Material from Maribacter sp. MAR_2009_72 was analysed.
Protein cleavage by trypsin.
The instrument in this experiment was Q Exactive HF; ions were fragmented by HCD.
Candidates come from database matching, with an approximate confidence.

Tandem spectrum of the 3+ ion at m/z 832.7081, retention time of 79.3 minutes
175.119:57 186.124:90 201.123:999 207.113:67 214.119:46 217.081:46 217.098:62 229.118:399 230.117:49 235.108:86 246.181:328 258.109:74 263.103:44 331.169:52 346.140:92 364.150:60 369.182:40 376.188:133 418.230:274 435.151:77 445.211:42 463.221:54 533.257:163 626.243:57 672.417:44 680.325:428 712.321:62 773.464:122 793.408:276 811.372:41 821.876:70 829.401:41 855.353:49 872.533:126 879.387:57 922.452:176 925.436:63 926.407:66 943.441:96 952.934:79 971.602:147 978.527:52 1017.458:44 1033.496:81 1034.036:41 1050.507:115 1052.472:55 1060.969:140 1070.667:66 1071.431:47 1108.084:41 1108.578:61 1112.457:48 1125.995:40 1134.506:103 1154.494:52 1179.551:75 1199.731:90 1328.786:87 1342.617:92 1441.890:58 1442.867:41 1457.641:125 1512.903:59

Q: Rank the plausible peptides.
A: DIFSEFDGKDYEQEIFDGDVK (very high)

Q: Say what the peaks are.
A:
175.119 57 none
186.124 90 int. GK
201.123 999 a2
207.113 67 int. FS-28
214.119 46 none
217.081 46 int. SE
217.098 62 int. FS-18
229.118 399 b2
230.117 49 none
235.108 86 int. FS
246.181 328 y2
258.109 74 int. EQ
263.103 44 int. FD
331.169 52 none
346.140 92 int. FSE-18
364.150 60 int. FSE
369.182 40 none
376.188 133 b3
418.230 274 y4
435.151 77 int. FDGD
445.211 42 b4-18
463.221 54 b4
533.257 163 y5
626.243 57 none
672.417 44 none
680.325 428 y6
712.321 62 none
773.464 122 none
793.408 276 y7
811.372 41 none
821.876 70 y14^2
829.401 41 none
855.353 49 none
872.533 126 none
879.387 57 y15^2
922.452 176 y8
925.436 63 none
926.407 66 none
943.441 96 none
952.934 79 y16^2
971.602 147 none
978.527 52 none
1017.458 44 y17^2
1033.496 81 y9-17
1034.036 41 none
1050.507 115 y9
1052.472 55 none
1060.969 140 y18^2
1070.667 66 none
1071.431 47 none
1108.084 41 none
1108.578 61 none
1112.457 48 none
1125.995 40 y19-17^2
1134.506 103 y19^2
1154.494 52 b10
1179.551 75 y10
1199.731 90 none
1328.786 87 none
1342.617 92 y11
1441.890 58 none
1442.867 41 none
1457.641 125 y12
1512.903 59 none

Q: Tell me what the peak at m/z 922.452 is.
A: The peak at m/z 922.452 is the ion y8, which here means the last 8 residues (EIFDGDVK), charge 1+.

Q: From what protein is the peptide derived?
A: oxoglutarate dehydrogenase (succinyl-transferring) (SAMN05192545_2843, A0ABY0UT35, Maribacter dokdonensis), residues 264 to 284 (not unique: other genes encoding it, 3).

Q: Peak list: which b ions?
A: b2, b3, b4 and b10.

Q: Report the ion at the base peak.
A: At m/z 201.123: a2, corresponding to the first 2 residues (DI), charge 1+, minus CO.